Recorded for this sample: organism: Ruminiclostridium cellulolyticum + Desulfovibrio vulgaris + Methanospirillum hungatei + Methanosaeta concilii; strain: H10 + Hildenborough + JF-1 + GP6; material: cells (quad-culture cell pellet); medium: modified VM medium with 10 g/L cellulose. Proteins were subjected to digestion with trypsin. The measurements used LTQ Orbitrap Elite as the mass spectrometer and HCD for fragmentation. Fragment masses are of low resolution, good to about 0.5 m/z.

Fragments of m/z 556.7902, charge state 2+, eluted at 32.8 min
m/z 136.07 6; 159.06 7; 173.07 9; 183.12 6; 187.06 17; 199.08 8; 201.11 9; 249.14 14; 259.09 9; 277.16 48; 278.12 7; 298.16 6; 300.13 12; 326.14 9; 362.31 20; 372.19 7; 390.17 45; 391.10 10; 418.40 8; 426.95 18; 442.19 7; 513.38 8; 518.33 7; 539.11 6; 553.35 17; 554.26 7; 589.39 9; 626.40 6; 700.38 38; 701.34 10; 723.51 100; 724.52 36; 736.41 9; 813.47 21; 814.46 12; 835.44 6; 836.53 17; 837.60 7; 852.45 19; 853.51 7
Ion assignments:
ion	m/z
imm. Y	136.07
a2	159.06
b2	187.06
y2-NH3	259.09
y4++	277.16
b3	300.13
y3-H2O	372.19
y3	390.17
y3 isotope	391.10
y4	553.35
y4 isotope	554.26
y5	700.38
y5 isotope	701.34
b6	723.51
b6 isotope	724.52
y6	813.47
y6 isotope	814.46
Rank 1: GEILFYNTR (99%)
Elemental formula: C51H77N13O15
Calculated mass: 1111.5662 Da
Cleavages seen: 5 of 8
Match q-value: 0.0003
Source protein: Extracellular solute-binding protein family 1 (Ccel_2997, B8I8V9)
Taxon: Ruminiclostridium cellulolyticum
Neutral mass: 1111.566 Da